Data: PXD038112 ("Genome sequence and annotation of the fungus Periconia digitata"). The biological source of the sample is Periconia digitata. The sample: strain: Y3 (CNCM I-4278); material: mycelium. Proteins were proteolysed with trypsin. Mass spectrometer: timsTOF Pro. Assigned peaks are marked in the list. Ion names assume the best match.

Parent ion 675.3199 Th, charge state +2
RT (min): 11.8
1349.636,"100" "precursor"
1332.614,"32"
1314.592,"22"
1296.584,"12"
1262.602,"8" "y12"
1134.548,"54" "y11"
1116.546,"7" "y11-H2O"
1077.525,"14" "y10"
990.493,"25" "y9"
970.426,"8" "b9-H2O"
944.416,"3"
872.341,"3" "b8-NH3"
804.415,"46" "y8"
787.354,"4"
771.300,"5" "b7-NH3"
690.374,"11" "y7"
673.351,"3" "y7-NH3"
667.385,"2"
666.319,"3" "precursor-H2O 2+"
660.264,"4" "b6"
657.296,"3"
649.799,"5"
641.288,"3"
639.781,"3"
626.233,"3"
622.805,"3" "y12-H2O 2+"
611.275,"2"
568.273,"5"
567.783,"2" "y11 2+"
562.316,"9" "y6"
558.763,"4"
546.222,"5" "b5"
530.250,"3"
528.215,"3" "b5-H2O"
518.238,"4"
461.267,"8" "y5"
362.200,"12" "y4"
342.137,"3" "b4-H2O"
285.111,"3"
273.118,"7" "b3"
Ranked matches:
  SQGSWNQTVGSAK (confident)
Mods: none | Precursor error: -8.8 ppm | Matched intensity: 75% | Cleavages seen: 9 of 12 | Source protein: CsbD-like domain-containing protein (PDIGIT_LOCUS5867, A0A9W4UBF5) | Organism: Periconia digitata | Order taken from the database: G10-K13